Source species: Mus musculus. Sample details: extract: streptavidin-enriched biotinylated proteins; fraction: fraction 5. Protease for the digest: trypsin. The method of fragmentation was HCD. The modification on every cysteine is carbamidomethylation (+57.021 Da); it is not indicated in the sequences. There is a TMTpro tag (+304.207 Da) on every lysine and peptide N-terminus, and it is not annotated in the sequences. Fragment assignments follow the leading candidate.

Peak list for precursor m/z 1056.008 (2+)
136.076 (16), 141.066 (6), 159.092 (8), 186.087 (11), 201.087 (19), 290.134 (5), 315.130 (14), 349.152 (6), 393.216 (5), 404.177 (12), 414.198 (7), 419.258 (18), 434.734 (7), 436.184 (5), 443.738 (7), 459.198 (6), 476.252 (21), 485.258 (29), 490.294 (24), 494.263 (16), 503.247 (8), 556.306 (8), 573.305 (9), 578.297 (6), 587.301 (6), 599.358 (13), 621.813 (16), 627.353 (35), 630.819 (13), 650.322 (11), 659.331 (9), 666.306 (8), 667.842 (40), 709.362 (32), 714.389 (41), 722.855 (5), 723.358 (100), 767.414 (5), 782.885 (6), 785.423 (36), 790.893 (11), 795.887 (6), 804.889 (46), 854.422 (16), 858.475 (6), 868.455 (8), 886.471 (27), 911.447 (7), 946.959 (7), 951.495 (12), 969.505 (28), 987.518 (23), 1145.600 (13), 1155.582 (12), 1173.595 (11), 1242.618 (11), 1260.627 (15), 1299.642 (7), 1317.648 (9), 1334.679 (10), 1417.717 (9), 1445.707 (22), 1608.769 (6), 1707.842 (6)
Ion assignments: {"290.134": "y3", "404.177": "y5", "503.247": "y6", "666.306": "y7", "419.258": "b1", "490.294": "b2", "627.353": "b3", "714.389": "b4", "785.423": "b5", "886.471": "b6", "987.518": "b7", "1173.595": "b8", "1260.627": "b9", "630.819": "b9++", "1317.648": "b10", "659.331": "b10++", "1445.707": "b11", "723.358": "b11++", "1608.769": "b12", "804.889": "b12++", "1707.842": "b13", "854.422": "b13++", "911.447": "b15++", "946.959": "b16++", "201.087": "y2-H2O", "767.414": "b5-H2O", "868.455": "b6-H2O", "969.505": "b7-H2O", "1155.582": "b8-H2O", "1242.618": "b9-H2O", "621.813": "b9-H2O++", "1299.642": "b10-H2O", "650.322": "b10-H2O++", "795.887": "b12-H2O++", "599.358": "a3", "858.475": "a6", "1145.600": "a8", "1417.717": "a11", "186.087": "internal GQ", "315.130": "internal GGAE", "349.152": "internal GQY", "436.184": "internal SGQY", "459.198": "internal WSGQ", "136.076": "imm Y", "159.092": "imm W"}
Suggested sequence: NAHSATTWSGQYVGGAEA - secure, 99%
Modifications: only the fixed ones
Molecular formula: C85[13C]7H136N24[15N]2O31
Intensity explained: 75%
Bonds covered: 15 of 17
Source protein: Streptavidin (P22629)
Position in protein: 109-126
Measured neutral mass: 2110.001 Da
Residues whose order the peaks leave open: E17-A18